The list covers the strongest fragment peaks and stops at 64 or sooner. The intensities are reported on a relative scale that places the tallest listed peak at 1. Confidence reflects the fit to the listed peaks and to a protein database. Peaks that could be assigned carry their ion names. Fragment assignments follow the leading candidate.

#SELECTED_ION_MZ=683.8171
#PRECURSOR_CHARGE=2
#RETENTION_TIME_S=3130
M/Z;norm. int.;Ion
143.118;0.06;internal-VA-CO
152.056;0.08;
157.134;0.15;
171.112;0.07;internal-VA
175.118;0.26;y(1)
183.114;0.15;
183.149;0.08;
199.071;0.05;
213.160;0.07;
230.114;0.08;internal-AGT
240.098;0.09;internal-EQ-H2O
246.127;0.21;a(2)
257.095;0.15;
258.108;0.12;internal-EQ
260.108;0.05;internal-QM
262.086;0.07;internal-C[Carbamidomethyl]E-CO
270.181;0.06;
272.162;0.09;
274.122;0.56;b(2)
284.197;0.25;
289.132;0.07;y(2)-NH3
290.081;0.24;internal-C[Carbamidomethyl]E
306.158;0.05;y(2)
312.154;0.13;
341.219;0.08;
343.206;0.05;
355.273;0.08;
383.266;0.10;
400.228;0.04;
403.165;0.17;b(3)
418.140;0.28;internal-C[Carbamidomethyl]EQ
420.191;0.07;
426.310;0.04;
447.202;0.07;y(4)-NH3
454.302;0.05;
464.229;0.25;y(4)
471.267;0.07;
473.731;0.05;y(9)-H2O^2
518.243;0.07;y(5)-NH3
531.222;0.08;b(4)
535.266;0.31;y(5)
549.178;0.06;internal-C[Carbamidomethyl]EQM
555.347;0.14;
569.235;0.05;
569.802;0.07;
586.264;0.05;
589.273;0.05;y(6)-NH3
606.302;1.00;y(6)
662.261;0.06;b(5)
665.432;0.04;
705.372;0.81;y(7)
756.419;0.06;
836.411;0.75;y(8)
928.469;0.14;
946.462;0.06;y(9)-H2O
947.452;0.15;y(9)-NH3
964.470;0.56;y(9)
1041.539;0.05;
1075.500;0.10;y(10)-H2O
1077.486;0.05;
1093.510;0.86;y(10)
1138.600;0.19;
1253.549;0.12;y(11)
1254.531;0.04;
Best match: LC[Carbamidomethyl]EQMVAAGTMR
Probability correct: 0.99
Lower-ranked matches: n/a
PTMs: carbamidomethylation on C2; Molecular formula: C54H95N17O18S3; Error: -0.5 ppm; Explained intensity: 74%; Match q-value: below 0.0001; Species: Cupriavidus metallidurans; Residues whose order the peaks leave open: G9-T10

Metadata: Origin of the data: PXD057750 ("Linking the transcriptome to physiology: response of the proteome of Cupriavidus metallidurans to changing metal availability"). The sample was obtained from Cupriavidus metallidurans CH34. The peptides result from digestion with trypsin. Recorded with HCD fragmentation (instrument: Orbitrap Exploris 480).